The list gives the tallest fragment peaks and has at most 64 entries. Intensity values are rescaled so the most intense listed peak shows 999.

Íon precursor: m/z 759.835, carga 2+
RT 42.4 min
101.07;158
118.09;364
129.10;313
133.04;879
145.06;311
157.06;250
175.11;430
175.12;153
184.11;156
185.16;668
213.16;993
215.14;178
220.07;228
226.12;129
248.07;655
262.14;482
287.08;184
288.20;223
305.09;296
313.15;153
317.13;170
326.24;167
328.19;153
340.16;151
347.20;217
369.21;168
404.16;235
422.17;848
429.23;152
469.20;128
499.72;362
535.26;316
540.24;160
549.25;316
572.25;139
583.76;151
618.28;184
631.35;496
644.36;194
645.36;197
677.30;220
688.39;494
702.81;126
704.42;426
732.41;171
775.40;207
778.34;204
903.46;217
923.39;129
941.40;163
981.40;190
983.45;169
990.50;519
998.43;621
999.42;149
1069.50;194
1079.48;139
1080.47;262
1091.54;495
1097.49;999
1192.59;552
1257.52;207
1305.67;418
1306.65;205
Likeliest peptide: NPQEAHTYGVC[Carbamidomethyl]SGV (confident, 99%)
Modifications: carbamidomethylation on C11 | Elemental formula: C63H95N19O23S | Calculated mass: 1517.6569 Da | Explained intensity: 45% | Bond coverage: 12 of 13 | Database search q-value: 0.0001 | Organism: Marchantia polymorpha | Stretches of unproven order: P2-Q3
Ion assignments:
101.07;158 (Imm-Q)
118.09;364 (y1)
129.10;313 (unassigned)
133.04;879 (Imm-C(cam))
145.06;311 (unassigned)
157.06;250 (unassigned)
175.11;430 (y2)
175.12;153 (unassigned)
184.11;156 (a2)
185.16;668 (unassigned)
213.16;993 (unassigned)
215.14;178 (unassigned)
220.07;228 (unassigned)
226.12;129 (unassigned)
248.07;655 (unassigned)
262.14;482 (y3)
287.08;184 (int(C[Carbamidomethyl]SG-H2O))
288.20;223 (unassigned)
305.09;296 (int(C[Carbamidomethyl]SG))
313.15;153 (unassigned)
317.13;170 (int(GVC[Carbamidomethyl]))
326.24;167 (unassigned)
328.19;153 (unassigned)
340.16;151 (b3)
347.20;217 (unassigned)
369.21;168 (unassigned)
404.16;235 (y4-H2O)
422.17;848 (y4)
429.23;152 (unassigned)
469.20;128 (b4)
499.72;362 (b9^2)
535.26;316 (unassigned)
540.24;160 (b5)
549.25;316 (b10^2)
572.25;139 (unassigned)
583.76;151 (unassigned)
618.28;184 (unassigned)
631.35;496 (unassigned)
644.36;194 (unassigned)
645.36;197 (unassigned)
677.30;220 (b6)
688.39;494 (unassigned)
702.81;126 (y13^2)
704.42;426 (unassigned)
732.41;171 (unassigned)
775.40;207 (unassigned)
778.34;204 (b7)
903.46;217 (unassigned)
923.39;129 (b8-H2O)
941.40;163 (b8)
981.40;190 (b9-NH3)
983.45;169 (unassigned)
990.50;519 (unassigned)
998.43;621 (b9)
999.42;149 (unassigned)
1069.50;194 (a10)
1079.48;139 (b10-H2O)
1080.47;262 (b10-NH3)
1091.54;495 (unassigned)
1097.49;999 (b10)
1192.59;552 (unassigned)
1257.52;207 (b11)
1305.67;418 (unassigned)
1306.65;205 (unassigned)

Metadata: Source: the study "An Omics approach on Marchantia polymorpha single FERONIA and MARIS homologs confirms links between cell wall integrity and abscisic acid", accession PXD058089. Material from Marchantia polymorpha was analysed. The sample: run type: fraction series; material: thallus with rhizoids; pooled conditions: Tak-1, Tak-2, Mpfer-1, Mpmri-1; extract: strong cation exchange fractionation; fraction: SCX fraction 5. Proteins were subjected to digestion with trypsin. Acquired on Q Exactive Plus with HCD.